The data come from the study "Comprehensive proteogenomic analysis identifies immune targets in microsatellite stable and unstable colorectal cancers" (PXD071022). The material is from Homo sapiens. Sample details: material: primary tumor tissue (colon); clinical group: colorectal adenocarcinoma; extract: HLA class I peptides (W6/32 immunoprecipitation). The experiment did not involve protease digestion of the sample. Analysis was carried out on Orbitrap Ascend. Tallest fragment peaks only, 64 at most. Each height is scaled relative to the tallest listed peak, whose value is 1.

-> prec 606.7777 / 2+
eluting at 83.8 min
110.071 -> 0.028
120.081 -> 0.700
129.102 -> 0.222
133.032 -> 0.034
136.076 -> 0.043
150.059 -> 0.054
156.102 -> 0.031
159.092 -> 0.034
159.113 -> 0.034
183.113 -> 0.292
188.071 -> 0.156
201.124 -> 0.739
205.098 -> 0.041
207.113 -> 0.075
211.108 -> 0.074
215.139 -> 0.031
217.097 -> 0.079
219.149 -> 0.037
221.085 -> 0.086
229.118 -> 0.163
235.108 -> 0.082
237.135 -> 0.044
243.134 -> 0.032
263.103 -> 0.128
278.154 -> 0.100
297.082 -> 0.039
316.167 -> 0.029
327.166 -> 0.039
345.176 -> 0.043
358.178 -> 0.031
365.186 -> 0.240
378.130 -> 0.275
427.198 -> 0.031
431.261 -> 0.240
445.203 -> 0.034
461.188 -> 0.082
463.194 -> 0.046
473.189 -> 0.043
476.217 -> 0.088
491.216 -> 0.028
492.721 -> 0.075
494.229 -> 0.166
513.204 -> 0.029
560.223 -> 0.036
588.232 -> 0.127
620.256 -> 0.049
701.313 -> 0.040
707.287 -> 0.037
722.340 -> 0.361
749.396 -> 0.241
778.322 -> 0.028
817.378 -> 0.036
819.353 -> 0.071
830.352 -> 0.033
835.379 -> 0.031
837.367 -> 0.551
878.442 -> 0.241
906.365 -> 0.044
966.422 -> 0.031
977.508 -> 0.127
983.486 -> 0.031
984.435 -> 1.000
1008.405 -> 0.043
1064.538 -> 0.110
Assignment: EVFDDLESKM
Assignment confidence: firm
Close rivals: n/a
Elemental formula: C52H81N11O20S | Theoretical neutral mass: 1211.5380 Da | Error: +2.3 ppm | Matched intensity: 65% | Bonds covered: 7 of 9 | Source protein: Protein FAM118B (FAM118B, Q9BPY3) | Location: 129-138 | Neutral mass: 1211.541 Da
Labelled peaks: 150.059 y1, 278.154 y2, 365.186 y3, 494.229 y4, 722.340 y6, 837.367 y7, 984.435 y8, 492.721 y8(2+), 229.118 b2, 491.216 b4, 476.217 y4-18, 819.353 y7-18, 966.422 y8-18, 211.108 b2-18, 358.178 b3-18, 588.232 b5-18, 701.313 b6-18, 830.352 b7-18, 201.124 a2, 215.139 internal-LE-28, 235.108 internal-FD-28, 243.134 internal-LE, 263.103 internal-FD, 327.166 internal-ESK-18, 345.176 internal-ESK, 378.130 internal-FDD, 473.189 internal-DDLE, 120.081 immonium F